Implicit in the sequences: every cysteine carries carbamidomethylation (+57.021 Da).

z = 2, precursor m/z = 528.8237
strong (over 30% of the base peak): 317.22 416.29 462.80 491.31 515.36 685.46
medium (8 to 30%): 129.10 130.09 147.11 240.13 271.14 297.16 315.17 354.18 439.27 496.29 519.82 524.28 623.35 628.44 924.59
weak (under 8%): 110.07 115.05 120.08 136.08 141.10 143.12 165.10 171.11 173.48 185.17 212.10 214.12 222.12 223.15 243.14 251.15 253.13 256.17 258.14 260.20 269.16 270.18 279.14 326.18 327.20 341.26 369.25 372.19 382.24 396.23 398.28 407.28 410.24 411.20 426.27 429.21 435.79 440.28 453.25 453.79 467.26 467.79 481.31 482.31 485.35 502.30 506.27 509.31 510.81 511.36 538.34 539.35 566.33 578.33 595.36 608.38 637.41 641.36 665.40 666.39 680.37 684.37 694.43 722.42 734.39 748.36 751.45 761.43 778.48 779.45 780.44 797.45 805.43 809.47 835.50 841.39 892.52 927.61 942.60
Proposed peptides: {"EK(+114.04)GIVVGIK": 0.99}
Chemical formula: C47H85N13O14
Precursor error: -1.0 ppm
Explained intensity: 54%
Backbone bonds with an ion: 8 of 8
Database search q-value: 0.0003
Protein: Fructose-bisphosphate aldolase B (Aldob, Q91Y97)
Residues: 100-108
Organism: Mus musculus
Observed mass: 1055.633 Da
Residues whose order the peaks leave open: none
Peak labels: 129.10: y1-H2O; 130.09: y1-NH3; 143.12: internal-GI-CO; 147.11: y1; 171.11: internal-GI; 256.17: internal-VVG; 260.20: y2; 270.18: internal-GIV; 317.22: y3; 354.18: b2-H2O; 369.25: internal-GIVV; 372.19: b2; 398.28: y4-H2O; 411.20: b3-H2O; 416.29: y4; 429.21: b3; 515.36: y5; 519.82: parent-H2O^2+; 524.28: b4-H2O; 623.35: b5-H2O; 628.44: y6; 641.36: b5; 685.46: y7; 722.42: b6-H2O; 779.45: b7-H2O; 797.45: b7; 892.52: b8-H2O; 927.61: y8

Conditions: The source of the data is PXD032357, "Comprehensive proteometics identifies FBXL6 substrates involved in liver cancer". Sample organism: Mus musculus. Conditions of this sample: material: liver tissue; health: hepatocellular carcinoma. The proteins were cleaved with trypsin. Spectra from Orbitrap Fusion, fragmentation method HCD.